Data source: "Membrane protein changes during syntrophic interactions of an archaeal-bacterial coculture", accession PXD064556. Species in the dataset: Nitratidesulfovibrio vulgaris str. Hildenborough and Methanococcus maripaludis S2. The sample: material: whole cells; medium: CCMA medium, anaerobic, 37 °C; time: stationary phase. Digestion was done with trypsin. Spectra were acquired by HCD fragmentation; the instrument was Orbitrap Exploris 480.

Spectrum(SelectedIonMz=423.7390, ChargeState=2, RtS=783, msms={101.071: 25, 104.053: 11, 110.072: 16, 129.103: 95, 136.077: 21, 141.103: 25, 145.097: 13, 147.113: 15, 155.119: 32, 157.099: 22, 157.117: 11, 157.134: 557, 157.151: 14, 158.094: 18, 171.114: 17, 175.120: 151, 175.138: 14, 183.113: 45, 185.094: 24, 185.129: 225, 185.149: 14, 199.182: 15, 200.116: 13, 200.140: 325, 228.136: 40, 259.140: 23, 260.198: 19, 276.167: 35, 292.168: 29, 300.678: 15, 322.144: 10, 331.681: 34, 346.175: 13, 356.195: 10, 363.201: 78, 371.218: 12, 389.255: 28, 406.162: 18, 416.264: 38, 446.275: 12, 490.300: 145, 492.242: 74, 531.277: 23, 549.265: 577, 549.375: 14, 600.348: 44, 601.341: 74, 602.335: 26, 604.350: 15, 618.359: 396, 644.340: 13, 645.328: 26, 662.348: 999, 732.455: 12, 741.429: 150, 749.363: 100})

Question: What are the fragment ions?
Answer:
* 175.120 = y1+
* 276.167 = y2+
* 363.201 = y3+
* 492.242 = y4+
* 549.265 = y5+
* 662.348 = y6+
* 331.681 = y6++
* 185.129 = b2+
* 158.094 = y1-NH3+
* 259.140 = y2-NH3+
* 346.175 = y3-NH3+
* 644.340 = y6-H2O+
* 645.328 = y6-NH3+
* 157.134 = a2+
* 171.114 = internal LG

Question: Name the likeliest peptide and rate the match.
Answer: AILGESTR
How sure: near certain
Other candidates: none close